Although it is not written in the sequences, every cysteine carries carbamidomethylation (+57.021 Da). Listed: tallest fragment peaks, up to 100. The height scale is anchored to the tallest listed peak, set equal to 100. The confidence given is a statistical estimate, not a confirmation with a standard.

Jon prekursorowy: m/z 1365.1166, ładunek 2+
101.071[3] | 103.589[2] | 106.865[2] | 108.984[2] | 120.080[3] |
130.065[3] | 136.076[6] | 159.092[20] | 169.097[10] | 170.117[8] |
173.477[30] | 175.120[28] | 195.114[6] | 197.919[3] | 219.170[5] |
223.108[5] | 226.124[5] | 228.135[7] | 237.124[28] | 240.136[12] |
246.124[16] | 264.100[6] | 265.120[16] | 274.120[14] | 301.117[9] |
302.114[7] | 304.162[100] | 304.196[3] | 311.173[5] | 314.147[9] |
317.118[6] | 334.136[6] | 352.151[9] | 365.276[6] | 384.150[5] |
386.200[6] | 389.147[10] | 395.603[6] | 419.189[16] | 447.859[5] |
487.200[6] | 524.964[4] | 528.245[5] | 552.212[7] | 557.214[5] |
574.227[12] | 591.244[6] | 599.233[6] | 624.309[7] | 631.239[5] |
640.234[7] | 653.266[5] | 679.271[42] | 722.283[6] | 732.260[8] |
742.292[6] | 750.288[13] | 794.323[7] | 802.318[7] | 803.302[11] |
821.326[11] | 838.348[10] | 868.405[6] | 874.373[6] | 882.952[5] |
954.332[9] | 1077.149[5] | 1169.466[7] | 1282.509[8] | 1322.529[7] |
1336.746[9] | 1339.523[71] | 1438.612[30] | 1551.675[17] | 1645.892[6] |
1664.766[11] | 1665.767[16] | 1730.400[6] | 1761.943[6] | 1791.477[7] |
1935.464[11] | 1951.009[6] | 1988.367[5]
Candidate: TYSWDNAQVLLVGNK(hib)CDMEDER
Posterior probability: 85%
Alternatives: -
Calculated monoisotopic mass: 2728.2109 Da; Mass error: +2.8 ppm; Share of listed intensity explained: 60%; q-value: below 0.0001; Source protein: Ras-related protein Rab-3A (Rab3a, P63011); Protein positions: 122-143; Observed mass: 2728.219 Da; Residues the ladder does not order: T1-Y2, W4-D5, N6-A7, Q8-V9, N14-K15, C16-D17, M18-E19
Peak assignments: 101.071 (imm(Q)), 136.076 (imm(Y)), 159.092 (imm(W)), 175.120 (y1), 228.135 (int QV), 237.124 (a2), 246.124 (int SW-CO), 265.120 (b2), 274.120 (int SW), 301.117 (int DNA), 302.114 (int WD), 304.162 (y2), 314.147 (int NAQ), 334.136 (b3-H2O), 352.151 (b3), 389.147 (int SWD), 419.189 (y3), 552.212 (int YSWD), 653.266 (b5), 679.271 (y5), 821.326 (b7-NH3), 838.348 (b7), 954.332 (y7), 1282.509 (y9), 1339.523 (y10), 1438.612 (y11), 1551.675 (y12), 1664.766 (y13), 1665.767 (y13 iso1)

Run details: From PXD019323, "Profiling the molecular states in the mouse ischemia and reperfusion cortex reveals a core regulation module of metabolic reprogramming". Source species: Mus musculus. Proteins were digested with trypsin. Precursors were fragmented using HCD; instrument: Q Exactive Plus.